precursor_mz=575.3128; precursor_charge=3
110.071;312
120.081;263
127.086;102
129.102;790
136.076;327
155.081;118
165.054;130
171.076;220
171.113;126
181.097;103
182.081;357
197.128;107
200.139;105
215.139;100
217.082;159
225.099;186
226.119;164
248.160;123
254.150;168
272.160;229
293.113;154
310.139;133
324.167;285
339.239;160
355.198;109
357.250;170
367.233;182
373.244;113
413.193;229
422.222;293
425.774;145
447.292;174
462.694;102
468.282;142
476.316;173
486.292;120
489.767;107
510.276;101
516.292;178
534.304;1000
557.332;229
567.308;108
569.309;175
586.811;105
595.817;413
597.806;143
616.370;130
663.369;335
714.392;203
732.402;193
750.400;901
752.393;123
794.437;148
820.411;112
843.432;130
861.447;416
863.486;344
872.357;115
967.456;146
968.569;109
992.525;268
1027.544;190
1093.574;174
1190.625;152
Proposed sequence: HSVPLPTELSSEAKTK
Chance of being right: 0.99
Next best: n/a
PTMs: none | Theoretical neutral mass: 1722.9152 Da | Precursor error: +0.8 ppm | Share of listed intensity explained: 55% | Backbone bonds with an ion: 10 of 15 | Taxon: Homo sapiens | Order not shown by the fragments: H1-S2, P4-L5, S11-E12, A13-K14, T15-K16
Annotated peaks: {"H immonium": 110.071, "y1-18": 129.102, "int(VP)": 197.128, "int(AK)": 200.139, "int(SE)": 217.082, "b2": 225.099, "y2": 248.160, "b3": 324.167, "b8-18^2": 422.222, "y4": 447.292, "b5-18": 516.292, "b5": 534.304, "parent-18^3": 569.309, "y11-18^2": 586.811, "y11^2": 595.817, "y6": 663.369, "b7-18": 714.392, "b7": 732.402, "y7": 750.400, "b8-18": 843.432, "b8": 861.447, "y8": 863.486, "y9": 992.525, "y10": 1093.574, "y11": 1190.625}

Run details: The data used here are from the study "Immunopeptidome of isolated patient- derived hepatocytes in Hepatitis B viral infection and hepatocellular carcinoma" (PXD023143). Sampled organism(s): Homo sapiens. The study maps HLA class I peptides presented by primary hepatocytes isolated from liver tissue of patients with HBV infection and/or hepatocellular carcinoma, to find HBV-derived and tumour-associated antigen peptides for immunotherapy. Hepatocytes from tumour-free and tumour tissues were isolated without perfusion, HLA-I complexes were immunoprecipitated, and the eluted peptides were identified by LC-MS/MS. Experimental condition: extract: HLA-I bound peptides (immunoprecipitation). Prep note: protease digestion skipped. The measurements used Orbitrap Fusion Lumos as the mass spectrometer and HCD for fragmentation.